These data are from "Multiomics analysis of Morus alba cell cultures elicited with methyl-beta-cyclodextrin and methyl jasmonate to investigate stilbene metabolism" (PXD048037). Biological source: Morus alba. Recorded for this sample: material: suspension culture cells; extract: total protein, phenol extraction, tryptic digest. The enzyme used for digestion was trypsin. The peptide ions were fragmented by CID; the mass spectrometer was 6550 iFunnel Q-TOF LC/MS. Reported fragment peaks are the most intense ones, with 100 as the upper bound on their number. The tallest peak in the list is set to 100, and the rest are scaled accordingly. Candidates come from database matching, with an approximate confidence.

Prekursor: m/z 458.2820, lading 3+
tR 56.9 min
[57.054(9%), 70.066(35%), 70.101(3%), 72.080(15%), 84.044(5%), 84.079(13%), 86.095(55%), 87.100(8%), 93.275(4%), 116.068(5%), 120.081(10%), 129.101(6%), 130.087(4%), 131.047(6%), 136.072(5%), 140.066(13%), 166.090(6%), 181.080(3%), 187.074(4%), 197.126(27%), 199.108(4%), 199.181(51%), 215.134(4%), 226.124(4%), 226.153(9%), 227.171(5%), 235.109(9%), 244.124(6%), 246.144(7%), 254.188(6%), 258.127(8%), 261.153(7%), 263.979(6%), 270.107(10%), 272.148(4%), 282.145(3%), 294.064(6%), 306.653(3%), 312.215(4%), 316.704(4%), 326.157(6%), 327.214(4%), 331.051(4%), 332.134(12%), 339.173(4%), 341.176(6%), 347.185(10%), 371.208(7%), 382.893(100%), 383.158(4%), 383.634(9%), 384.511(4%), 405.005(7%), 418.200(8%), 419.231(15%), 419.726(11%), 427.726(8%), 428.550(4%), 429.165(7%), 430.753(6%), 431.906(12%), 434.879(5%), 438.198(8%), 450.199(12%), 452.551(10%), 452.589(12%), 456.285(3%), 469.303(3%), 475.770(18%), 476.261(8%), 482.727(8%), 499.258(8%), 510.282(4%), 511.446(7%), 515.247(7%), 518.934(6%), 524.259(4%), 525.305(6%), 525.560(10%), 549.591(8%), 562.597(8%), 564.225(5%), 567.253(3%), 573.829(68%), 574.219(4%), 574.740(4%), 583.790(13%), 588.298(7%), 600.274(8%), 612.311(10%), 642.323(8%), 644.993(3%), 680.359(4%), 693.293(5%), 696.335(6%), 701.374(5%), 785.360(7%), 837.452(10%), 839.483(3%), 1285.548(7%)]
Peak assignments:
- y3 +QDR, 418.200
- y4 +P, 515.247
- y4^2, 258.127
- y5 +P, 612.311
- y5^2, 306.653
- y7 +PK, 837.452
- y7^2, 419.231
- y8^2 +I, 475.770
- y9^2 +V, 525.305
- y10^2 +P, 573.829
- b2 +LI, 227.171
- b9-H2O^2, 469.303
- a2, 199.181
- P immonium, 70.066
- V immonium, 72.080
- Q-NH3 immonium, 84.044
- K-NH3 immonium, 84.079
- L/I immonium, 86.095
- L/I immonium iso1, 87.100
Peptide candidates: {"LIPVIPKPPQDR": "near certain, 99%"}
Modifications: none
Error: +0.3 ppm
Bonds covered: 7 of 11
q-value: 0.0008
From protein: Senescence regulator (L484_016293, W9RQ25)
Location: 140-151
Stretches of unproven order: P6-K7, Q10-R12